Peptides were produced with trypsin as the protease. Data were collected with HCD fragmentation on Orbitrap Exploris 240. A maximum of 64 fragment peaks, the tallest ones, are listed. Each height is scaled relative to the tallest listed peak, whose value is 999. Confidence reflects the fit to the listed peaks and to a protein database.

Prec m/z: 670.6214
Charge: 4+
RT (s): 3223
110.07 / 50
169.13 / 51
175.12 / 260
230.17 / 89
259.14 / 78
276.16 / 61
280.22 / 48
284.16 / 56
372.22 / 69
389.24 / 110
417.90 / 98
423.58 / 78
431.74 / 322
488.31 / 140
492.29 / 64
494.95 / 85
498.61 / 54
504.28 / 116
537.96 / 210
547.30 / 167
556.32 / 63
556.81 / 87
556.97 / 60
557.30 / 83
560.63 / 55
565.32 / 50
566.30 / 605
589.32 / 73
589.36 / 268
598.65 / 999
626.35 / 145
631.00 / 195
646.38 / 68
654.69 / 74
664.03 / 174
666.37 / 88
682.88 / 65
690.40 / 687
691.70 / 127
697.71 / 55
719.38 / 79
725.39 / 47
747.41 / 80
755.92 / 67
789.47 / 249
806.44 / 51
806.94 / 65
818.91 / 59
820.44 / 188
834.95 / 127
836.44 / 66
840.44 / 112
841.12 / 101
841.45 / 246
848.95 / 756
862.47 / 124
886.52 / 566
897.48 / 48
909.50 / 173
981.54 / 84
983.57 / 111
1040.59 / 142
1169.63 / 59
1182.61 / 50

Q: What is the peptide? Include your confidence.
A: (tmt)-K(tmt)C(cam)DLHRLEEGPPVTTVLTR (prob. 0.99)

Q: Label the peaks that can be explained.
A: H immonium (110.07), y1 (175.12), cleaved tag (230.17), y2-17 (259.14), y2 (276.16), y3-17 (372.22), y3 (389.24), b6^3+ (423.58), b3^2+ (431.74), y4 (488.31), y9^2+ (492.29), b8^3+ (504.28), b9^3+ (547.30), b5^2+ (556.81), b10^3+ (566.30), y5 (589.36), b11^3+ (598.65), b6-17^2+ (626.35), b12^3+ (631.00), b13^3+ (664.03), p-17^4+ (666.37), b7-17^2+ (682.88), y6 (690.40), b14^3+ (697.71), b8-17^2+ (747.41), b8^2+ (755.92), y7 (789.47), b9^2+ (820.44), b10-17^2+ (840.44), b10^2+ (848.95), b3 (862.47), y8 (886.52), b11^2+ (897.48), y16^2+ (909.50), y9 (983.57), y10 (1040.59), y11 (1169.63)